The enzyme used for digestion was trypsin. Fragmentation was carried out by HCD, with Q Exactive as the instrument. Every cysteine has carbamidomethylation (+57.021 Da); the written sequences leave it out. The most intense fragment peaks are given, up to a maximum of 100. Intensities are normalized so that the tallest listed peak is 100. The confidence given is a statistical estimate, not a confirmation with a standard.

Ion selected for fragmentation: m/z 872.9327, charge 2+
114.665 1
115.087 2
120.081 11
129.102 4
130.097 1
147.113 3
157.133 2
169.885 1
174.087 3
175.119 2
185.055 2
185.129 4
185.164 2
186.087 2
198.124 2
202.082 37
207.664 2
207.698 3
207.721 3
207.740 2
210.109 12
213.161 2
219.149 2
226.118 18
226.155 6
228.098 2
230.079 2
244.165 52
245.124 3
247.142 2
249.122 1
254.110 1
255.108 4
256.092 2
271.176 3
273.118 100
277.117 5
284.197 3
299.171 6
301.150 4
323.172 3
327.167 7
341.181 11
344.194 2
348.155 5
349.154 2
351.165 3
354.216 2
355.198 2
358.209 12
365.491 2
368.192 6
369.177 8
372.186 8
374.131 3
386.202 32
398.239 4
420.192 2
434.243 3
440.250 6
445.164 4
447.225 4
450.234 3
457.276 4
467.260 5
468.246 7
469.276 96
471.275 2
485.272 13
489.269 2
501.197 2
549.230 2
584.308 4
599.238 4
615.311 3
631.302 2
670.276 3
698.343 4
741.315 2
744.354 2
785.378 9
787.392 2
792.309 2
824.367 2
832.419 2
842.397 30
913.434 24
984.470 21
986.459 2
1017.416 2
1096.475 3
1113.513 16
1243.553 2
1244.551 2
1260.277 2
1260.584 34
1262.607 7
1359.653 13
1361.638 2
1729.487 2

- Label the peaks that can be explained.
  147.113: y1; 244.165: y2; 469.276: y4; 584.308: y5; 698.343: y6; 785.378: y7; 842.397: y8; 913.434: y9; 984.470: y10; 1113.513: y11; 1260.584: y12; 1359.653: y13; 202.082: b2; 273.118: b3; 386.202: b4; 485.272: b5; 832.419: b8; 129.102: y1-H2O; 226.155: y2-H2O; 355.198: y3-NH3; 1243.553: y12-NH3; 185.055: b2-NH3; 255.108: b3-H2O; 256.092: b3-NH3; 368.192: b4-H2O; 369.177: b4-NH3; 467.260: b5-H2O; 468.246: b5-NH3; 615.311: b6-NH3; 744.354: b7-NH3; 174.087: a2; 245.124: a3; 358.209: a4; 457.276: a5; 157.133: int(AL-CO); 185.129: int(AL); 185.164: int(LV-CO); 186.087: int(NA); 198.124: int(PQ-CO); 213.161: int(LV); 219.149: int(VF-CO); 226.118: int(PQ); 230.079: int(ND); 247.142: int(VF); 249.122: int(FE-CO); 277.117: int(FE); 284.197: int(ALV); 299.171: int(NAL); 323.172: int(PQP); 348.155: int(FEA); 374.131: int(GSND); 398.239: int(NALV); 447.225: int(VFEA); 489.269: int(LVFE); 120.081: imm. F; 1244.551: y12-NH3 isotope

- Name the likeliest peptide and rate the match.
  SNALVFEAAGSNDPQPK
Posterior probability: 99%